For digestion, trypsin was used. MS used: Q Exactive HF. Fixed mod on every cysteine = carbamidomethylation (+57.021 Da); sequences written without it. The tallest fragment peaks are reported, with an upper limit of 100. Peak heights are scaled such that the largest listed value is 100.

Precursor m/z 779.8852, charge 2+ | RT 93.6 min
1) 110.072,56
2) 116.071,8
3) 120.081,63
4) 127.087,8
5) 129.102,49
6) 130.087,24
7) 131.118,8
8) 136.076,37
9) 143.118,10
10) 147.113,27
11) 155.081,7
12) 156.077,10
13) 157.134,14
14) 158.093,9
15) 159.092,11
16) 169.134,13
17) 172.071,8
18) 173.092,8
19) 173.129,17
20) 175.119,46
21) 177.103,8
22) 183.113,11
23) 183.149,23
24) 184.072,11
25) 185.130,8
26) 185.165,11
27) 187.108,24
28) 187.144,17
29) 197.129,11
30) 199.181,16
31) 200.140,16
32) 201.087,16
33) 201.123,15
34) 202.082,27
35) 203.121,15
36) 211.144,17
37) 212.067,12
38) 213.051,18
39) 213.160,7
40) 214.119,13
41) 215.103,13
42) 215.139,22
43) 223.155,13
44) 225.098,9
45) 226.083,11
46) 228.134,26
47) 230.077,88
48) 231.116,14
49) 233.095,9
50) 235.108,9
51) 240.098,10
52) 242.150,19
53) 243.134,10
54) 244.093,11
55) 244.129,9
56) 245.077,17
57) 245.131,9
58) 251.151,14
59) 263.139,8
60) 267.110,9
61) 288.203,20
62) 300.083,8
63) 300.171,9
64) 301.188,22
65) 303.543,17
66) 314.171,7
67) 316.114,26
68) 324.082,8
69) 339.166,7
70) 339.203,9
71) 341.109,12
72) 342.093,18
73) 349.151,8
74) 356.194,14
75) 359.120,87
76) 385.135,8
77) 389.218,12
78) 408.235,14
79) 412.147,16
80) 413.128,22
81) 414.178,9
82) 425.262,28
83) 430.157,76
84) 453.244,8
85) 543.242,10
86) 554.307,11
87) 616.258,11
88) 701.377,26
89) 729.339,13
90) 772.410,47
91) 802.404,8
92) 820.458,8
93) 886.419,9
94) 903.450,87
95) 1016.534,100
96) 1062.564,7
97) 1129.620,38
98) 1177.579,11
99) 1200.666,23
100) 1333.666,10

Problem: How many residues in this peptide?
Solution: 13 residues long.

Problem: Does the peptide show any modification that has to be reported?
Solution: None to report.

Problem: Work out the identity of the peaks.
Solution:
175.119,y1+ +R
288.203,y2+ +I
425.262,y3+ +H
554.307,y4+ +E
701.377,y5+ +F
772.410,y6+ +A
903.450,y7+ +M
1016.534,y8+ +I
1129.620,y9+ +I
1200.666,y10+ +A
230.077,b2+ +ND
359.120,b3+ +E
430.157,b4+ +A
543.242,b5+ +I
158.093,y1-NH3+
408.235,y3-NH3+
886.419,y7-NH3+
212.067,b2-H2O+
213.051,b2-NH3+
341.109,b3-H2O+
342.093,b3-NH3+
412.147,b4-H2O+
413.128,b4-NH3+
202.082,a2+
157.134,int. AI-CO
173.092,int. EA-CO
185.130,int. AI
201.087,int. EA
223.155,int. HI-CO
245.077,int. DE
245.131,int. IM
251.151,int. HI
267.110,int. EH
314.171,int. EAI
316.114,int. DEA
414.178,int. FEH
110.072,imm(H)
120.081,imm(F)

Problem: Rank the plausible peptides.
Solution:
1. NDEAIIMAFEHIR (prob. 0.99)

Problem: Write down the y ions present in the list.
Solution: y1, y2, y3, y4, y5, y6, y7, y8, y9 and y10.

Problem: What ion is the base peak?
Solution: Assignment for m/z 1016.534: y8+, i.e. the last 8 residues (IMAFEHIR), charge 1+.

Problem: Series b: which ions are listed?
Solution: b2, b3, b4 and b5.

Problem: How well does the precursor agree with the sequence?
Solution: The calculated m/z equals 779.8878; accordingly, the error equals -3.3 ppm.